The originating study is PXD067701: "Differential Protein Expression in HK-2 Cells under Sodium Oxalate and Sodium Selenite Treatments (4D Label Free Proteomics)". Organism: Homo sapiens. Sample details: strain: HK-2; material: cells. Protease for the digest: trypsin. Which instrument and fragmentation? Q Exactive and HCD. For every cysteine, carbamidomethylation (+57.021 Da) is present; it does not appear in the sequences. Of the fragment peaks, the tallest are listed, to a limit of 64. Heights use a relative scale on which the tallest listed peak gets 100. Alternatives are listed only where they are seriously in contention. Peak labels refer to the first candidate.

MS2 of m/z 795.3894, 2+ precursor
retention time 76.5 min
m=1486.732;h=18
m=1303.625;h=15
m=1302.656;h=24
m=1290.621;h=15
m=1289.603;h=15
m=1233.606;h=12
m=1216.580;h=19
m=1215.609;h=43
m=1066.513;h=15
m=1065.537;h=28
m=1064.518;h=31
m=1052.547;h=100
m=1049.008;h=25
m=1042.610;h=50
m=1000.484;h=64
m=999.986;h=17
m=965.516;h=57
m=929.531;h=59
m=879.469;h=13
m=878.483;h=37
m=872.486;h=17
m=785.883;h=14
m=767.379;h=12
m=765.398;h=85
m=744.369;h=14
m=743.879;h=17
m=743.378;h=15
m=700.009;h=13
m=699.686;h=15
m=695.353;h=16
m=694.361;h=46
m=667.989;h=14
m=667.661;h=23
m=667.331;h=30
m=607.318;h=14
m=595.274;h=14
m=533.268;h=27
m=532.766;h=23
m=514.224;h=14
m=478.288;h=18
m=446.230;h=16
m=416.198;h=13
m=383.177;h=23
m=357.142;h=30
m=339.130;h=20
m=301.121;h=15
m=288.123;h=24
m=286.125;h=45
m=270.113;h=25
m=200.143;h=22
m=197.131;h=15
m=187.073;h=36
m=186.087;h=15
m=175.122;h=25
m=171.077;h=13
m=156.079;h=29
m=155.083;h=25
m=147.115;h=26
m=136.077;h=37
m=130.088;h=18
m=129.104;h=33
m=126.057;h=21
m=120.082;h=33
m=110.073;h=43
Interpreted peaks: 175.122 [y(1) +R] | 478.288 [y(4) +FGV] | 694.361 [y(6) +SE] | 765.398 [y(7) +A] | 878.483 [y(8) +I] | 965.516 [y(9) +S] | 1052.547 [y(10) +S] | 1215.609 [y(11) +Y] | 1302.656 [y(12) +S] | 187.073 [b(2) +DA] | 288.123 [b(3) +T] | 270.113 [b(3)-H2O] | 357.142 [b(4)-H2O] | 120.082 [imm(F)] | 136.077 [imm(Y)]
Best hit: DATSYSSIASEFGVR
How sure: high
Competing matches: none
Formula: C68H104N18O26
Bonds covered: 10 of 14
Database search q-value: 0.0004
Source protein: Protein disulfide-isomerase TMX3 (TMX3, Q96JJ7)
Organism: Homo sapiens
Observed mass: 1588.764 Da
Peptide ends: one end was not made by the enzyme